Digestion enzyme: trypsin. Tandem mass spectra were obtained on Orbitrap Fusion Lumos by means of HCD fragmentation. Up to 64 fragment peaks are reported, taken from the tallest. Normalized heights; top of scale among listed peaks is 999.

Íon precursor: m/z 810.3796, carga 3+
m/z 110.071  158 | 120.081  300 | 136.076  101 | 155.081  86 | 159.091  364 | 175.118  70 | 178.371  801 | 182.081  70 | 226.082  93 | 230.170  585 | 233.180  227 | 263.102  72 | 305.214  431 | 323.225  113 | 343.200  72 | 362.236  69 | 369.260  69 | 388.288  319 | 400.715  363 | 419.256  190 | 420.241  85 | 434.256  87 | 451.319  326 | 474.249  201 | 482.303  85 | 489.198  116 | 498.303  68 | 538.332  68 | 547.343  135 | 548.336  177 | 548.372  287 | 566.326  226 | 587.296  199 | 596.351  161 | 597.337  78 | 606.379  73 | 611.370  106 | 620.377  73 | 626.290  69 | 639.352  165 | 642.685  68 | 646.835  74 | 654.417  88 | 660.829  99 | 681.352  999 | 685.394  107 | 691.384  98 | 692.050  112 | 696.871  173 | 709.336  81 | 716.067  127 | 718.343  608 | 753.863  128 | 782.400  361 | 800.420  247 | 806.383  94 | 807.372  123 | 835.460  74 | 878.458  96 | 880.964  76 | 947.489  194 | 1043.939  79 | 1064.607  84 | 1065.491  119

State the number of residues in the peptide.
Length: 19 residues.

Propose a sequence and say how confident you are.
(+304.21)-GSVHDFPEFDANQDAEALY (very high)

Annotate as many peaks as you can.
110.07: Imm-H, 120.08: Imm-F, 136.08: Imm-Y, 182.08: y1, 305.21: tag ion, 343.20: b4^2, 362.24: b1, 400.72: b5^2, 474.25: b6^2, 489.20: int DFPE, 548.34: b3, 587.30: b8^2, 660.83: b9^2, 685.39: b4, 709.34: b10-H2O^2, 718.34: b10^2, 753.86: b11^2, 800.42: b5, 947.49: b6

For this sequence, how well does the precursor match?
Theoretical m/z 810.3787; mass error +1.1 ppm.

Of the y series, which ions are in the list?
y1.

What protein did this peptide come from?
Annexin A6 (Anxa6, P14824), residues 12 to 30; number of other genes with the same peptide: 1.